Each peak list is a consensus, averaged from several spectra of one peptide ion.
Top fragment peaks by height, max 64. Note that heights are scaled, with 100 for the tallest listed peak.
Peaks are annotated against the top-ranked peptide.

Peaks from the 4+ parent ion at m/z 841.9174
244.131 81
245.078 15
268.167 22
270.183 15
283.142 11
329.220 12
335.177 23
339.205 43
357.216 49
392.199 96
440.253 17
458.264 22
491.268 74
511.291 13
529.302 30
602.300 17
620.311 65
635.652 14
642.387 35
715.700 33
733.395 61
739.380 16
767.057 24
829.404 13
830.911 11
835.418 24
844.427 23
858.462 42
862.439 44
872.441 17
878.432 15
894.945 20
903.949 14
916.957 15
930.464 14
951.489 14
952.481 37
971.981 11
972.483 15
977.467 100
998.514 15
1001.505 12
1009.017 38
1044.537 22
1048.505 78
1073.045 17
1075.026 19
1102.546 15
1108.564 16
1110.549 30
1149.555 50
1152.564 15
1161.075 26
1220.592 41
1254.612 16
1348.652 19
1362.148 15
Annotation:
- 335.177: y3+ +MGK
- 392.199: y4+ +G
- 491.268: y5+ +V
- 620.311: y6+ +E
- 733.395: y7+ +L
- 862.439: y8+ +E
- 977.467: y9+ +D
- 1048.505: y10+ +A
- 1149.555: y11+ +T
- 1220.592: y12+ +A
- 1348.652: y13+ +Q
- 835.418: y16++ +HAI
- 903.949: y17++ +H
- 1075.026: y20++ +ENV
- 1110.549: y21++ +A
- 1161.075: y22++ +T
- 1362.148: y25++ +TDW
- 244.131: b2+ +DK
- 357.216: b3+ +L
- 458.264: b4+ +T
- 529.302: b5+ +A
- 642.387: b6+ +I
- 858.462: b8+ +TD
- 1044.537: b9+ +W
- 916.957: b16++
- 952.481: b17++ +A
- 1009.017: b18++ +I
- 1073.045: b19++ +Q
- 715.700: b19+++
- 1108.564: b20++ +A
- 739.380: b20+++
- 602.300: y6-H2O+
- 844.427: y8-H2O+
- 894.945: y17-H2O++
- 1001.505: y19-H2O++
- 1152.564: y22-NH3++
- 339.205: b3-H2O+
- 440.253: b4-H2O+
- 511.291: b5-H2O+
- 329.220: a3+
- 245.078: internal DE
Putative peptide: DKLTAITDWTAENVHHAIQATADELEVGMGK
Match confidence: 99%
Also possible: nothing close
PTMs: none; Formula: C145H230N40O50S; Calculated mass: 3363.6405 Da

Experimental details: The sample was prepared from Escherichia coli. The technique used to fragment the peptides was HCD.